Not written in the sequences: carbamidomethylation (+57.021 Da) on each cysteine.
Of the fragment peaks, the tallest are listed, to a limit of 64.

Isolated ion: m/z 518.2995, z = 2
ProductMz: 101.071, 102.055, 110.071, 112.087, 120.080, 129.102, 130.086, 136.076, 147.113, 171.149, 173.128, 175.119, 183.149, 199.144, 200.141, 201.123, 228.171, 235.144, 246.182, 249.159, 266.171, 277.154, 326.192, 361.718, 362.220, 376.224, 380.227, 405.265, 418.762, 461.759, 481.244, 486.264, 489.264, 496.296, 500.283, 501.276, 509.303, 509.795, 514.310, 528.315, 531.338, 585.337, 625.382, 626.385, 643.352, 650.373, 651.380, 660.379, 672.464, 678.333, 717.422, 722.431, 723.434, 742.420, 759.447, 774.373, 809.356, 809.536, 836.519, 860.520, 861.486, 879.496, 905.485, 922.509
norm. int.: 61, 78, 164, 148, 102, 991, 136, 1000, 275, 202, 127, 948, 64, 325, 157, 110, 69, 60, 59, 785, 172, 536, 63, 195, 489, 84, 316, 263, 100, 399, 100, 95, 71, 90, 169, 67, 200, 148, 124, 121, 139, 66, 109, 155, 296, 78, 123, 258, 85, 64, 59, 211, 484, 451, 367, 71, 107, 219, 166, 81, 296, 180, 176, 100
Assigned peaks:
175.12 → y1
531.34 → y4
266.17 → y4(2+)
660.38 → y5
759.45 → y6
380.23 → y6(2+)
922.51 → y7
461.76 → y7(2+)
277.15 → b2
376.22 → b3
861.49 → b7
514.31 → y4-NH3
643.35 → y5-NH3
742.42 → y6-NH3
905.49 → y7-NH3
249.16 → a2
173.13 → internal-TV-CO
201.12 → internal-TV
486.26 → internal-ETVR
102.06 → Imm-E
112.09 → Imm-R-NH3
136.08 → Imm-Y
Likeliest peptide: LYVETVRR - near certain, 99%
Modified residues: none
Monoisotopic mass: 1034.5873 Da
Bonds covered: 5 of 7
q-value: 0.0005
Observed mass: 1034.584 Da

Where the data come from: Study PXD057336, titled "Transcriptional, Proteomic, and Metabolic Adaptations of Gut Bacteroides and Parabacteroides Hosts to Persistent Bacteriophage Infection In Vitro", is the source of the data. Enzymatic digestion was performed using trypsin. Acquired on Orbitrap Exploris 480 with HCD.